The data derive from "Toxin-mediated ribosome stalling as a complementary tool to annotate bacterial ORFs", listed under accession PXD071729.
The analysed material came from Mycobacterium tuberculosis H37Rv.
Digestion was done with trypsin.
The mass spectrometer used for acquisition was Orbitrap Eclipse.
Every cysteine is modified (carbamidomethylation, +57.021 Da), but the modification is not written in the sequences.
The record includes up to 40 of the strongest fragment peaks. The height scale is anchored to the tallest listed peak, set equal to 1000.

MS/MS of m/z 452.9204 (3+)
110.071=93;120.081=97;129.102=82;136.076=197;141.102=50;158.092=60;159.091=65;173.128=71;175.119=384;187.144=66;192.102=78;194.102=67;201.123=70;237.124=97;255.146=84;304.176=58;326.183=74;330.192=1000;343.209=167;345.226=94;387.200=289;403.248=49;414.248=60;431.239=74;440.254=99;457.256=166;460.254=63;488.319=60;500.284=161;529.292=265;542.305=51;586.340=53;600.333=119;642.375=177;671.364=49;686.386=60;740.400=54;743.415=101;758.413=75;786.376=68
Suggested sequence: KSEALAASVLPDR
Confidence: 99%
Mods: none
Elemental formula: C58H101N17O20
Calculated monoisotopic mass: 1355.7409 Da
Explained intensity: 31%
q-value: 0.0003
Protein: Small ribosomal subunit protein uS5 (rpsE, P9WH33)
Protein positions: 206-218
Protein's organism: Mycobacterium tuberculosis
Precursor neutral mass: 1355.739 Da
Identified fragments: y1-NH3 = 158.092, y1 = 175.119, y3²⁺ = 194.102, y3 = 387.200, y4 = 500.284, b5 = 529.292, b6 = 600.333, b7 = 671.364, y6 = 686.386, b8-H2O = 740.400, b8 = 758.413